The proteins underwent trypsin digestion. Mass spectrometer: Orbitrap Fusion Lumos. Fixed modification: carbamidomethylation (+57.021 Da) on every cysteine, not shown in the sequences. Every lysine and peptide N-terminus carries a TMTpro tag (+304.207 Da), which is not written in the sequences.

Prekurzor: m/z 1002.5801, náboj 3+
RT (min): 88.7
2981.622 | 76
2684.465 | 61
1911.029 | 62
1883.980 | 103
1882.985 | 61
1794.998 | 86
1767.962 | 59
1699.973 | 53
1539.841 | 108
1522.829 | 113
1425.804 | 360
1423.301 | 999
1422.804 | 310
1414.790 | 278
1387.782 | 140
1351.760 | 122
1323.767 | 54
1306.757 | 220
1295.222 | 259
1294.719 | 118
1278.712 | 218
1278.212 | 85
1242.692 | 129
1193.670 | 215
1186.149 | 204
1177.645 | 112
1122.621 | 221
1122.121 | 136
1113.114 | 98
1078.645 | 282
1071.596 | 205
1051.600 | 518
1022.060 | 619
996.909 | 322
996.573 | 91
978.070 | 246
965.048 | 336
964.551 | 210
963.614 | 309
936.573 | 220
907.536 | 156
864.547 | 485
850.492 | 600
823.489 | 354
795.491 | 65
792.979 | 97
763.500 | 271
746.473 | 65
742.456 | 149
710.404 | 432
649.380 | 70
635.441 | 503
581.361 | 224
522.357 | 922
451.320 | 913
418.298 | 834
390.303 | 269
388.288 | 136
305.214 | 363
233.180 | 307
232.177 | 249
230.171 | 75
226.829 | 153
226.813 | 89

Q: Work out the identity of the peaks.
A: 305.214 is cleaved tag, 390.303 is a1, 418.298 is b1, 451.320 is y1, 522.357 is y2, 581.361 is b2, 635.441 is y3, 649.380 is DKT internal, 710.404 is b3, 742.456 is b7²⁺, 746.473 is y4-NH3, 763.500 is y4, 792.979 is b8²⁺, 795.491 is a4, 823.489 is b4, 850.492 is b9²⁺, 864.547 is y5, 936.573 is b5, 963.614 is y6, 964.551 is b11²⁺, 965.048 is b11²⁺ M+1, 978.070 is y12²⁺, 996.573 is prec-H2O³⁺, 996.909 is prec-NH3³⁺, 1022.060 is b12²⁺, 1051.600 is b6, 1071.596 is b13²⁺, 1078.645 is y7, 1113.114 is b14-H2O²⁺, 1122.121 is b14²⁺, 1122.621 is b14²⁺ M+1, 1177.645 is b15-NH3²⁺, 1186.149 is b15²⁺, 1193.670 is y8, 1242.692 is b16²⁺, 1278.212 is b17²⁺, 1278.712 is b17²⁺ M+1, 1294.719 is y17²⁺, 1295.222 is y17²⁺ M+1, 1306.757 is y9, 1522.829 is y11, 1699.973 is b9

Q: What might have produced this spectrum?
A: IYELLDKTDIDDVTQLAK [secure, 99%]

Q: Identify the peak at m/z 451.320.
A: At m/z 451.320: y1, corresponding to the last residue (K), charge 1+.

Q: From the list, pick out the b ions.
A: b1, b2, b3, b4, b5, b6, b7, b8, b9, b11, b12, b13, b14, b15, b16 and b17.